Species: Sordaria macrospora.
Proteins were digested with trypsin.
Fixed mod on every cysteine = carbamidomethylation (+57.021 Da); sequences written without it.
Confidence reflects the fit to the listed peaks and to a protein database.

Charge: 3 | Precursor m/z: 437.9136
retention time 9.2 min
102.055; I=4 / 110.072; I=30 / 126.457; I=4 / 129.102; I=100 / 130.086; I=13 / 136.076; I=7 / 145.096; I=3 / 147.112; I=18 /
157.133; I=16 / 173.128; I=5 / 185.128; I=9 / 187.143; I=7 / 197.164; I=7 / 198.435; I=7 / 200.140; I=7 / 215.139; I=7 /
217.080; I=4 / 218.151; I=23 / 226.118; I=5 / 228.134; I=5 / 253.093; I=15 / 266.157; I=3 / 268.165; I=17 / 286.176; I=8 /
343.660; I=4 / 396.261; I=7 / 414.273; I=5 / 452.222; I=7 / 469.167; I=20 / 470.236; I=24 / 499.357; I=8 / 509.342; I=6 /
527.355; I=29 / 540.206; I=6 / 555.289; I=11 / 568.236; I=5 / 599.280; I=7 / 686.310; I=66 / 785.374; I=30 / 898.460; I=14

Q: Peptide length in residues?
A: Peptide length = 12 residues.

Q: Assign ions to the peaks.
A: 147.112 [y1 +K]; 218.151 [y2 +A]; 470.236 [y4 +HD]; 599.280 [y5 +E]; 686.310 [y6 +S]; 343.660 [y6++]; 785.374 [y7 +V]; 898.460 [y8 +L]; 414.273 [b4]; 527.355 [b5 +L]; 129.102 [y1-H2O]; 130.086 [y1-NH3]; 200.140 [y2-H2O]; 452.222 [y4-H2O]; 396.261 [b4-H2O]; 509.342 [b5-H2O]; 499.357 [a5]; 157.133 [internal-LA-CO]; 185.128 [internal-LA]; 187.143 [internal-TL-CO]; 215.139 [internal-TL]; 217.080 [internal-SE]; 253.093 [internal-HD]; 268.165 [internal-LAT-H2O]; 286.176 [internal-LAT]; 469.167 [internal-SEHD]; 102.055 [imm. E]; 110.072 [imm. H]

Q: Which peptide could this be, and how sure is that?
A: KLATLVSEHDAK (confidence 99%)

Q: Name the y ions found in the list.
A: y1, y2, y4, y5, y6, y7 and y8.

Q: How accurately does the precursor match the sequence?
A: Computed m/z 437.9137, giving -0.3 ppm error.